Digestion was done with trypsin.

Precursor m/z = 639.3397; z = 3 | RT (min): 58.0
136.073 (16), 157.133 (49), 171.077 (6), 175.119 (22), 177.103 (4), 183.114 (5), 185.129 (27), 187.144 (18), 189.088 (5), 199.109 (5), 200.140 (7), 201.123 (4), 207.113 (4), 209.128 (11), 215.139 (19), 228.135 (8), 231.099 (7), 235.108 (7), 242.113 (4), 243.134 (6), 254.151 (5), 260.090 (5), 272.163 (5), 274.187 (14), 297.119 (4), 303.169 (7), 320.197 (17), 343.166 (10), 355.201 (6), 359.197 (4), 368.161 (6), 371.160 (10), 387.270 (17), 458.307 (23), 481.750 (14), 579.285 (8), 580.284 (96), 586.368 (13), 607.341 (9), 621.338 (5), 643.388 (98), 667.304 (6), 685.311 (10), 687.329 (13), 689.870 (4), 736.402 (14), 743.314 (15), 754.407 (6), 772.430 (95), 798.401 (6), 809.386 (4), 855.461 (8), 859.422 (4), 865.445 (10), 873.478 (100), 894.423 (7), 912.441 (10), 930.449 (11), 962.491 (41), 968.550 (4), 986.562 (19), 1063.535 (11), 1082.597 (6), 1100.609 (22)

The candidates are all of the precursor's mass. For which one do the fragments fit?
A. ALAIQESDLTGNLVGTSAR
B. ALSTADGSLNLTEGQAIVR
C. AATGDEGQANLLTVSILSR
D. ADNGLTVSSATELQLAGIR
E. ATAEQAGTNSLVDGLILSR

B, which is ALSTADGSLNLTEGQAIVR. Series b and y, matched ions: 2 for A, 14 for B, 1 for C, 1 for D and 2 for E.

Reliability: secure
Peak assignments: y8 (873.478) | y6 (643.388) | y7 (772.430) | a2 (157.133) | b2 (185.129) | y4 (458.307) | y1 (175.119) | y10 (1100.609) | y9 (986.562) | LT internal (215.139) | LT-CO internal (187.144) | y3 (387.270) | y2 (274.187) | y5 (586.368) | b10 (930.449) | b10-H2O (912.441) | b8-H2O (685.311) | y11²⁺ (607.341) | y8-H2O (855.461) | LN internal (228.135) | TE internal (231.099) | LN-CO internal (200.140) | y10-H2O (1082.597) | ST-H2O internal (171.077) | b4-H2O (355.201) | b9-H2O (798.401) | b3 (272.163) | b3-H2O (254.151) | ST internal (189.088) | LS-H2O internal (183.114) | y9-H2O (968.550) | LS internal (201.123)